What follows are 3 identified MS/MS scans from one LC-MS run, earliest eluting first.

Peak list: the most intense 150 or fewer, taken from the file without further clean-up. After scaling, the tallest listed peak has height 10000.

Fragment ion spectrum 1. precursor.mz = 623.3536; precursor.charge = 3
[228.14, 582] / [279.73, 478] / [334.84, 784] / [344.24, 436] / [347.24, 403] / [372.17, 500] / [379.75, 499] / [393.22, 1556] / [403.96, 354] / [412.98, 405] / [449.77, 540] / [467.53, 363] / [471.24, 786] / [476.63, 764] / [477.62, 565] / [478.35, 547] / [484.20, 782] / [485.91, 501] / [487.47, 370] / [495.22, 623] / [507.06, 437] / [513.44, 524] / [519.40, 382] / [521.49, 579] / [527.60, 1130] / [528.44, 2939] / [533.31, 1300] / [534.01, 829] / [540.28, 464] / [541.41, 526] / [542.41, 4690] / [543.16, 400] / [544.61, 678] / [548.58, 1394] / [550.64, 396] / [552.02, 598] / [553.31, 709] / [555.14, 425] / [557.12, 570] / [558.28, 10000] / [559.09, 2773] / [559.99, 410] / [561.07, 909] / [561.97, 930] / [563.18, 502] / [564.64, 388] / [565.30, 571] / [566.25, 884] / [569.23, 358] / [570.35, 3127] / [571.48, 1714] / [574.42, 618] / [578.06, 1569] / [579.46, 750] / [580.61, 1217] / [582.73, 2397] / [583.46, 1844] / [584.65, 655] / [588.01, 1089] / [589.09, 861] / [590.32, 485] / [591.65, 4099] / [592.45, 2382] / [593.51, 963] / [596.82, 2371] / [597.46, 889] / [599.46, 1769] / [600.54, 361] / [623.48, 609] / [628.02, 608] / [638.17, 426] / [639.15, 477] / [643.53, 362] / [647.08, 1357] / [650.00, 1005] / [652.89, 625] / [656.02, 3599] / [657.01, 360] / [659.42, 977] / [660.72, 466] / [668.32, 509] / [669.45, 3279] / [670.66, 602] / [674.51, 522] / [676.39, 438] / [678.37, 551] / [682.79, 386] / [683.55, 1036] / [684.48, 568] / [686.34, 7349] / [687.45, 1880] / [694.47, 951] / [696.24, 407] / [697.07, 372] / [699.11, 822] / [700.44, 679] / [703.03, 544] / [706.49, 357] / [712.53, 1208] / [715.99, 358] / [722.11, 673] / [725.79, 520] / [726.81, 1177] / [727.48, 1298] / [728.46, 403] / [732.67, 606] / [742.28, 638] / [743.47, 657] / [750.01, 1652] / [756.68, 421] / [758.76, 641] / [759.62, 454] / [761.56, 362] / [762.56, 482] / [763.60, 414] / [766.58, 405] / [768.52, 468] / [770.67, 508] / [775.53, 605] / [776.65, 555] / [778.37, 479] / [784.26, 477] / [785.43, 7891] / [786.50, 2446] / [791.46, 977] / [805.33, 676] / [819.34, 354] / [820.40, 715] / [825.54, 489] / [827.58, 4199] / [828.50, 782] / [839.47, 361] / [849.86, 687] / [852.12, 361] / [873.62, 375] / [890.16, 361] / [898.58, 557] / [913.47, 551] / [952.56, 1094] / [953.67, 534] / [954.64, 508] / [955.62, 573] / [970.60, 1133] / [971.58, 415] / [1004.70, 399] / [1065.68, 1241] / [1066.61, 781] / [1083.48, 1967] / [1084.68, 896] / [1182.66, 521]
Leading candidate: EVKLLESGGGLVQPGGSLK
Chance of being right: 0.99
Calculated monoisotopic mass: 1867.0415 Da | Precursor error: -1.3 ppm | Observed mass: 1867.039 Da
Matched peaks: 347.24 y3, 393.22 y8++, 533.31 b11-H2O++, 540.28 y6-H2O, 542.41 b11++, 558.28 y6, 559.09 y6 13C, 580.61 y18+++, 591.65 b12++, 647.08 b13-H2O++, 656.02 b13++, 686.34 y7, 687.45 y7 13C, 694.47 b6-H2O, 712.53 b6, 785.43 y8, 786.50 y8 13C, 898.58 y9, 913.47 b9, 955.62 y10, 970.60 b10, 971.58 b10 13C, 1083.48 b11, 1084.68 b11 13C, 1182.66 b12

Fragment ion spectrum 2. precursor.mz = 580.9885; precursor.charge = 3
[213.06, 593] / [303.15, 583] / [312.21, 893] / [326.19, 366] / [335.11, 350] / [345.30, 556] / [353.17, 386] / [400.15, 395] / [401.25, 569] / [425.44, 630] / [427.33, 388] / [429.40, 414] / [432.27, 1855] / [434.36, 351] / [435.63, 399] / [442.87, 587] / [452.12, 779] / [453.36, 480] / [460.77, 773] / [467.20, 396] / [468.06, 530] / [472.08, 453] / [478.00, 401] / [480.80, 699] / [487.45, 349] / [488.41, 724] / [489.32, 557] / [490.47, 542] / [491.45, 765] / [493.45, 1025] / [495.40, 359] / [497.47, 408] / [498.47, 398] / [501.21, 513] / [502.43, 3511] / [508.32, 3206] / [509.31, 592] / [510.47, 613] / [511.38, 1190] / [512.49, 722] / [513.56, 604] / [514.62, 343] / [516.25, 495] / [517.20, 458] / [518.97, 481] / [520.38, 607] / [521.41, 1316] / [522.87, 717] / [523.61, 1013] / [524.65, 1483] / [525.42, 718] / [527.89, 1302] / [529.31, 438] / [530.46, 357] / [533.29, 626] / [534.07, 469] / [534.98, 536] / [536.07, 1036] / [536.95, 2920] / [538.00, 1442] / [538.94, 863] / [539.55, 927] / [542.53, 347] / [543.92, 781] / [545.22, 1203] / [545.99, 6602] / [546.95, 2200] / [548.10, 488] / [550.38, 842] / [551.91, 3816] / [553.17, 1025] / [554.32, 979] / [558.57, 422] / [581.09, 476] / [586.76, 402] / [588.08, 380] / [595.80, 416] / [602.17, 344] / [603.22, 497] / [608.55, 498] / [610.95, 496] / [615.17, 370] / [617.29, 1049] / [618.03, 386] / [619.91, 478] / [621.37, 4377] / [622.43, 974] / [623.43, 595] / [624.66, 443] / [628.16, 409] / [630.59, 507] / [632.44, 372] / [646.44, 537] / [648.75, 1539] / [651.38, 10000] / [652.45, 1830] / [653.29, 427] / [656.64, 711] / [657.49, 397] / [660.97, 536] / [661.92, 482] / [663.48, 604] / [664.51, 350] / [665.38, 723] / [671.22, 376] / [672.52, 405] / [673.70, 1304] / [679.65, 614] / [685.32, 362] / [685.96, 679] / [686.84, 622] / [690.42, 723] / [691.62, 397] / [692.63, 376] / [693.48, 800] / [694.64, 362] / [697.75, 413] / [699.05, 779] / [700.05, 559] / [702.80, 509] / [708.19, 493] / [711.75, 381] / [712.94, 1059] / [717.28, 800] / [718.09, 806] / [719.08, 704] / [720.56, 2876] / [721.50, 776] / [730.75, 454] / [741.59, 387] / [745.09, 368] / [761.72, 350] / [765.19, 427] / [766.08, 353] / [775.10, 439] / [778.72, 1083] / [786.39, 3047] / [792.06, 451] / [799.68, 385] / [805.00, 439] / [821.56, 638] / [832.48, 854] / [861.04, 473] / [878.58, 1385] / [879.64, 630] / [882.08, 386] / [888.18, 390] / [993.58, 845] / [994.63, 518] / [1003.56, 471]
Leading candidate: MIRLHPDGTVLYGLR
Chance of being right: 0.99
Calculated monoisotopic mass: 1739.9505 Da | Precursor error: -3.9 ppm | Observed mass: 1739.944 Da
Matched peaks: 345.30 y3, 401.25 b3, 432.27 b7++, 502.43 b9-H2O++, 508.32 y4, 509.31 y4 13C, 511.38 b9++, 545.99 y10++, 551.91 b10-H2O++, 617.29 b11++, 621.37 y5, 622.43 y5 13C, 651.38 b5, 652.45 b5 13C, 720.56 y6, 721.50 y6 13C, 821.56 y7, 878.58 y8, 879.64 y8 13C, 993.58 y9, 994.63 y9 13C

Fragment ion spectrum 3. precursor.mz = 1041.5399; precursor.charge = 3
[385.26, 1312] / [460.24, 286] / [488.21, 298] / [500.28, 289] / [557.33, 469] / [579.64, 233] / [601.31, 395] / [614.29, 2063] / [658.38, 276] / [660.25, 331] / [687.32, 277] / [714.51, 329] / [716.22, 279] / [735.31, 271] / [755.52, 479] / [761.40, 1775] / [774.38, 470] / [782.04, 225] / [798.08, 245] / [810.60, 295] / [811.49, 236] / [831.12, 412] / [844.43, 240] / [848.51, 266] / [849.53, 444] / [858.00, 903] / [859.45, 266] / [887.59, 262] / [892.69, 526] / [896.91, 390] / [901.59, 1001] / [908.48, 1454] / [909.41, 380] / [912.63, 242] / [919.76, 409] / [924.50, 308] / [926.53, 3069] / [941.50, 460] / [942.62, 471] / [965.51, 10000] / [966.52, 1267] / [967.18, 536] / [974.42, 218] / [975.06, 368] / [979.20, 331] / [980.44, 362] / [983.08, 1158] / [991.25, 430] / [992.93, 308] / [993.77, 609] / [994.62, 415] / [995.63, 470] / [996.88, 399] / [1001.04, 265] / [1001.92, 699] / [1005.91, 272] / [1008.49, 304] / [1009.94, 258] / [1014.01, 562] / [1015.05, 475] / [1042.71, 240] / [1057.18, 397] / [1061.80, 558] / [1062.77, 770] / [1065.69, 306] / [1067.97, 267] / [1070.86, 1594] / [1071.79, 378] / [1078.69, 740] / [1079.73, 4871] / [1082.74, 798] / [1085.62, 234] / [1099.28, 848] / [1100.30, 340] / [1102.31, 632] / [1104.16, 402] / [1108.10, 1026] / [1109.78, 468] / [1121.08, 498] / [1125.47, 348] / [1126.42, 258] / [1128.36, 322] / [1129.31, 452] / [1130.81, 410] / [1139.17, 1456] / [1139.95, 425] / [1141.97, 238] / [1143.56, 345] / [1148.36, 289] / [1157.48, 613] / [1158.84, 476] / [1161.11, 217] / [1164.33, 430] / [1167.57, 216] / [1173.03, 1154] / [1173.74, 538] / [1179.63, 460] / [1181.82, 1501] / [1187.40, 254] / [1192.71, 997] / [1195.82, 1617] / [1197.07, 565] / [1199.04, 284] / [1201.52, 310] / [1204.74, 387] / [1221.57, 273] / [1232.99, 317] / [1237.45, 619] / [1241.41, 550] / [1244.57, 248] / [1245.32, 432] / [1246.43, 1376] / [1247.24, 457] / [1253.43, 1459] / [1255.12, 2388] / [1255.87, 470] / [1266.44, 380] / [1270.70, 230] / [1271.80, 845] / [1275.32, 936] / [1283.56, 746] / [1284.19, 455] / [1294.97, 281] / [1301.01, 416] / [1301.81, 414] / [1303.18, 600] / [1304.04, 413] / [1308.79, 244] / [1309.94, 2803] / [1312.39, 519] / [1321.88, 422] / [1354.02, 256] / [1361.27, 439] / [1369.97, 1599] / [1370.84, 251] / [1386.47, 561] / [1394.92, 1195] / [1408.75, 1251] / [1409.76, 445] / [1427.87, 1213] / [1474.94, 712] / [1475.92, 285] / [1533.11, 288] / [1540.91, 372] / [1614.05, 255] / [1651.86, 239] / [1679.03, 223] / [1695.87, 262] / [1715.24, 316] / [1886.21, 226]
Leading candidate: GNYGLLDLIQALRWTSENIGFFGGDPLR
Chance of being right: 0.99
Calculated monoisotopic mass: 3121.5985 Da | Precursor error: -0.2 ppm | Observed mass: 3121.598 Da
Matched peaks: 385.26 y3, 488.21 b5-NH3, 500.28 y4, 557.33 y5, 601.31 b6-NH3, 614.29 y6, 761.40 y7, 858.00 b15++, 901.59 b16++, 908.48 y8, 909.41 y8 13C, 926.53 y16++, 941.50 b9-H2O, 965.51 y9, 966.52 y9 13C, 983.08 y17++, 1070.86 b19-H2O++, 1079.73 b19++, 1099.28 b20-H2O++, 1108.10 b20++, 1139.17 y20++, 1173.03 b21-H2O++ or b21-NH3++, 1181.82 b21++, 1192.71 y11, 1195.82 y21++, 1246.43 b22-H2O++, 1253.43 y22++, 1255.12 b22++, 1271.80 b12, 1309.94 y23++, 1369.97 b25++, 1394.92 y25++, 1408.75 y13, 1427.87 b13, 1695.87 y15

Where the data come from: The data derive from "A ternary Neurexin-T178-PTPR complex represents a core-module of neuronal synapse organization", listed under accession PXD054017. Species in the dataset: Mus musculus and Rattus norvegicus. Brain or neuron membrane fractions solubilized in CL-91, affinity-purified, run briefly on SDS-PAGE, lanes cut in two sections, in-gel trypsin digest; nanoLC C18, acetic acid/acetonitrile gradient, Orbitrap Elite (CID top10) or Q Exactive HF-X (HCD top25), positive mode. Sample conditions: material: brain membrane fraction; genotype: HA-NLGN1 knock-in; treatment: affinity purification with anti-HA-NLGN1; method: Orbitrap Elite, CID top10. The sample was digested using trypsin. The experiment used CID for fragmentation. The fragment scans are low resolution (about ±0.5 m/z).